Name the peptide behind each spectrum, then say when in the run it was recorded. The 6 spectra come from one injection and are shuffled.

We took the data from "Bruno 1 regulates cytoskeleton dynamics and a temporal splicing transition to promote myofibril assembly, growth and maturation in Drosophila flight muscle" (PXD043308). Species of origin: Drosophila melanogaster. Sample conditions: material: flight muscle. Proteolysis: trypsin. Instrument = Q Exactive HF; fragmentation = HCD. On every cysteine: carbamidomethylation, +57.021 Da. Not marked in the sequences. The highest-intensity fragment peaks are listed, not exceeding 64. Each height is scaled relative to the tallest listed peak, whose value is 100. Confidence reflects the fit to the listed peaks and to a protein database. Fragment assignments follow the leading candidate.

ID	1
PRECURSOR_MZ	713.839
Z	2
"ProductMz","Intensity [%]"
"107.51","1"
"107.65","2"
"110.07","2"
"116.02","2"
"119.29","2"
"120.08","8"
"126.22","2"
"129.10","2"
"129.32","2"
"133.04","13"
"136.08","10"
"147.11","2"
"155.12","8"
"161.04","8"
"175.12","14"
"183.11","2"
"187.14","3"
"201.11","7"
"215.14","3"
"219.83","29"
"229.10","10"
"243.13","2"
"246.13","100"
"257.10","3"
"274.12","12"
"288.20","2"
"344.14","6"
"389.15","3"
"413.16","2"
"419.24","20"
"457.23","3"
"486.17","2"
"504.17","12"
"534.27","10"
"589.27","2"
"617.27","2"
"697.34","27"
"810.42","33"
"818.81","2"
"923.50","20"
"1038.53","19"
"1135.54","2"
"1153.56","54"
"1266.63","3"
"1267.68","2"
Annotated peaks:
| m/z | ion |
|---|---|
| 133.04 | a1 |
| 136.08 | Y immonium |
| 175.12 | y1 |
| 246.13 | a2 |
| 274.12 | b2 |
| 288.20 | y2 |
| 344.14 | int(IDD) |
| 389.15 | b3 |
| 419.24 | y3 |
| 457.23 | int(IDDL) |
| 486.17 | b4-H2O |
| 504.17 | b4 |
| 534.27 | y4 |
| 589.27 | a5 |
| 617.27 | b5 |
| 697.34 | y5 |
| 810.42 | y6 |
| 923.50 | y7 |
| 1038.53 | y8 |
| 1135.54 | y9-H2O |
| 1153.56 | y9 |
| 1266.63 | y10 |
Peptide call: CIDDLLYDMIR
Certainty: 99%
Retention time: 77.2 min

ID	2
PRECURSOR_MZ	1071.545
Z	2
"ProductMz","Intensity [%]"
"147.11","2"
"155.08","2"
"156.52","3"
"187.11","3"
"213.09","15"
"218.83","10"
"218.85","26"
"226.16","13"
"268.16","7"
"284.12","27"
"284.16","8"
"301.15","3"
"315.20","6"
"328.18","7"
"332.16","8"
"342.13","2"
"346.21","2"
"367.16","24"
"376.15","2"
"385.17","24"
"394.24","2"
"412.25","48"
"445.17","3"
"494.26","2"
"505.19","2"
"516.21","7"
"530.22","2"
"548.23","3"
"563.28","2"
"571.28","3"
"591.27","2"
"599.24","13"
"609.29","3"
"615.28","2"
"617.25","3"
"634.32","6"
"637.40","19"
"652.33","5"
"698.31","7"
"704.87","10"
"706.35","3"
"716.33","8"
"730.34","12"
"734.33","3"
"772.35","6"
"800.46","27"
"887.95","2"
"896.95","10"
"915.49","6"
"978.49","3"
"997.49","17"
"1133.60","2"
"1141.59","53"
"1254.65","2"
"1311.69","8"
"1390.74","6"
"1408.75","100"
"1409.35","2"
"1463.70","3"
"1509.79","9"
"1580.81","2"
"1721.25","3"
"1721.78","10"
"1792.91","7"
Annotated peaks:
| m/z | ion |
|---|---|
| 147.11 | y1 |
| 155.08 | int(PG) |
| 187.11 | b2 |
| 213.09 | int(PD) |
| 226.16 | int(PK) |
| 268.16 | int(PGL) |
| 284.12 | int(PDA) |
| 315.20 | y3 |
| 332.16 | b3-H2O |
| 342.13 | int(PED) |
| 376.15 | int(YPD) |
| 385.17 | int(PDAT) |
| 394.24 | y4-H2O |
| 412.25 | y4 |
| 494.26 | int(PGLPE) |
| 505.19 | int(PEDY) |
| 609.29 | int(PGLPED) |
| 615.28 | b6-H2O |
| 637.40 | y6 |
| 704.87 | y13^2 |
| 716.33 | b7-H2O |
| 730.34 | int(PEDYPK) |
| 734.33 | b7 |
| 800.46 | y7 |
| 887.95 | y17-H2O^2 |
| 896.95 | y17^2 |
| 915.49 | y8 |
| 978.49 | y18^2 |
| 1141.59 | y10 |
| 1254.65 | y11 |
| 1311.69 | y12 |
| 1390.74 | y13-H2O |
| 1408.75 | y13 |
| 1509.79 | y14 |
| 1580.81 | y15 |
| 1792.91 | y17 |
Peptide call: VSYPDATPGLPEDYPKPPAK
Certainty: 99%
Retention time: 52.4 min

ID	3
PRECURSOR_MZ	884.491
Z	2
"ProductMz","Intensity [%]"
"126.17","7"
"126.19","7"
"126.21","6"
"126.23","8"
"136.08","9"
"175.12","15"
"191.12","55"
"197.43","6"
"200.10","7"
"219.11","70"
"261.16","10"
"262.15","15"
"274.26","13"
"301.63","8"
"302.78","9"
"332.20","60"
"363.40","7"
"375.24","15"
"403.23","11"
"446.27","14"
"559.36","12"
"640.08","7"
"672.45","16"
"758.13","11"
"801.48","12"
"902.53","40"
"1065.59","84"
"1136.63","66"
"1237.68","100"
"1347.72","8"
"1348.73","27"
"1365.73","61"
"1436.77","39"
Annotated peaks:
| m/z | ion |
|---|---|
| 136.08 | Y immonium |
| 175.12 | y1 |
| 191.12 | a2 |
| 200.10 | int(AQ) |
| 219.11 | b2 |
| 261.16 | int(FL) |
| 262.15 | y2 |
| 332.20 | b3 |
| 375.24 | y3 |
| 403.23 | b4 |
| 446.27 | y4 |
| 559.36 | y5 |
| 672.45 | y6 |
| 801.48 | y7 |
| 902.53 | y8 |
| 1065.59 | y9 |
| 1136.63 | y10 |
| 1237.68 | y11 |
| 1347.72 | y12-H2O |
| 1348.73 | y12-NH3 |
| 1365.73 | y12 |
| 1436.77 | y13 |
Peptide call: AFLAQTAYTELLALSR
Certainty: 99%
Retention time: 80.9 min

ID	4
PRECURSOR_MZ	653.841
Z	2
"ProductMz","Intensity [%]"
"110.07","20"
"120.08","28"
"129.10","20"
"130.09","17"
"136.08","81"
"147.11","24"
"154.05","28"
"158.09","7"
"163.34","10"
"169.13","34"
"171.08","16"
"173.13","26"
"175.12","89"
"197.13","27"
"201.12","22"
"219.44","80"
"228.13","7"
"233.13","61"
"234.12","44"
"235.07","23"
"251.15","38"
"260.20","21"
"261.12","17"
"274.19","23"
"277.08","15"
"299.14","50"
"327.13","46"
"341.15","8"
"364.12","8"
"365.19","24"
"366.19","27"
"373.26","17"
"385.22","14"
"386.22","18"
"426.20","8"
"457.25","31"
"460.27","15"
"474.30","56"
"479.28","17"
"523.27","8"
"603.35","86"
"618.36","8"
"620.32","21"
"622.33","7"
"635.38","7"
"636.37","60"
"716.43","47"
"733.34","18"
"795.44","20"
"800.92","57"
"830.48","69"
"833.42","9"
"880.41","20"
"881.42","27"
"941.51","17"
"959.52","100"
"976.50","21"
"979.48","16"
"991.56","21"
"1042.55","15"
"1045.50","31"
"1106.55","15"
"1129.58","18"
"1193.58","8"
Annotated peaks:
| m/z | ion |
|---|---|
| 158.09 | y1-NH3 |
| 173.13 | a2 |
| 175.12 | y1 |
| 201.12 | b2 |
| 274.19 | y2 |
| 364.12 | int(SM(ox)E) |
| 373.26 | y3 |
| 474.30 | y4 |
| 603.35 | y5 |
| 716.43 | y6 |
| 830.48 | y7 |
| 941.51 | y8-H2O |
| 959.52 | y8 |
| 1042.55 | y9-CH4SO |
| 1106.55 | y9 |
| 1129.58 | y10-CH4SO |
| 1193.58 | y10 |
Peptide call: ISM(ox)ENLETVVR
Certainty: 99%
Retention time: 49.0 min

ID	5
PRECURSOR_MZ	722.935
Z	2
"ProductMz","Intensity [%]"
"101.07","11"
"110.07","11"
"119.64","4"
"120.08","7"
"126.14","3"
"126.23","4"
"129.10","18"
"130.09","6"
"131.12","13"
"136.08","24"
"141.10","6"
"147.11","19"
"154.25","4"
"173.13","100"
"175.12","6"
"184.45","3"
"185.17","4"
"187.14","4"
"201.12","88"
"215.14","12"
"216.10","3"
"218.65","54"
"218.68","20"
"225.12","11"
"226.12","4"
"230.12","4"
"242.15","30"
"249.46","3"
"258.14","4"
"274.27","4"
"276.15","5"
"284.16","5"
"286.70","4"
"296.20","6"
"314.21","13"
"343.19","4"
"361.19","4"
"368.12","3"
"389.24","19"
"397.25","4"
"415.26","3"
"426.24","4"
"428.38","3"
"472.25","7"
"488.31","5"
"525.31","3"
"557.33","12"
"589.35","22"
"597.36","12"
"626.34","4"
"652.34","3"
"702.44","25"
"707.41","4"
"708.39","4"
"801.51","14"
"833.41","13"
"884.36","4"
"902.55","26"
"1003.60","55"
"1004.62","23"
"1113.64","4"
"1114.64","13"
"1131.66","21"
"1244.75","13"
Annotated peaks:
| m/z | ion |
|---|---|
| 101.07 | Q immonium |
| 129.10 | y1-H2O |
| 130.09 | y1-NH3 |
| 147.11 | y1 |
| 173.13 | a2 |
| 187.14 | int(IT-CO) |
| 201.12 | b2 |
| 215.14 | int(IT) |
| 230.12 | int(QT) |
| 242.15 | int(IQ) |
| 258.14 | y2-H2O |
| 276.15 | y2 |
| 296.20 | b3-H2O |
| 314.21 | b3 |
| 389.24 | y3 |
| 415.26 | int(TTVI) |
| 488.31 | y4 |
| 525.31 | b5-H2O |
| 557.33 | y10-H2O^2 |
| 589.35 | y5 |
| 626.34 | b6-H2O |
| 702.44 | y6 |
| 801.51 | y7 |
| 902.55 | y8 |
| 1003.60 | y9 |
| 1113.64 | y10-H2O |
| 1114.64 | y10-NH3 |
| 1131.66 | y10 |
| 1244.75 | y11 |
Peptide call: TVIQTTVITVIEK
Certainty: 99%
Retention time: 62.6 min

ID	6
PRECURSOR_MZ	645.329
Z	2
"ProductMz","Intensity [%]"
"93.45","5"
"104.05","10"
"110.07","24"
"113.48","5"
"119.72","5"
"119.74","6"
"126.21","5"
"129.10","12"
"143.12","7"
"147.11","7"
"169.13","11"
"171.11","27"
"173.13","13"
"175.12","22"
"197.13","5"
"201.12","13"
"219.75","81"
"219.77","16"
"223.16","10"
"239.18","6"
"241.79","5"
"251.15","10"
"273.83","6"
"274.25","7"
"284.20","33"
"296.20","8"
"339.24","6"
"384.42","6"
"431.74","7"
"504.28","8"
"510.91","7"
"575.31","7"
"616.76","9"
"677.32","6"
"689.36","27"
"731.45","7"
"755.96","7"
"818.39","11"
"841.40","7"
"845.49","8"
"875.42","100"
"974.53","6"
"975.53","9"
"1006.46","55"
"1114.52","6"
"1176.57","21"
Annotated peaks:
| m/z | ion |
|---|---|
| 104.05 | M immonium |
| 143.12 | a2 |
| 171.11 | b2 |
| 173.13 | int(TV-CO) |
| 175.12 | y1 |
| 201.12 | int(TV) |
| 284.20 | b3 |
| 504.28 | y4 |
| 575.31 | y5 |
| 689.36 | y6 |
| 818.39 | y7 |
| 875.42 | y8 |
| 1006.46 | y9 |
| 1176.57 | y11 |
Peptide call: IGLMGENATVER
Certainty: 99%
Retention time: 48.6 min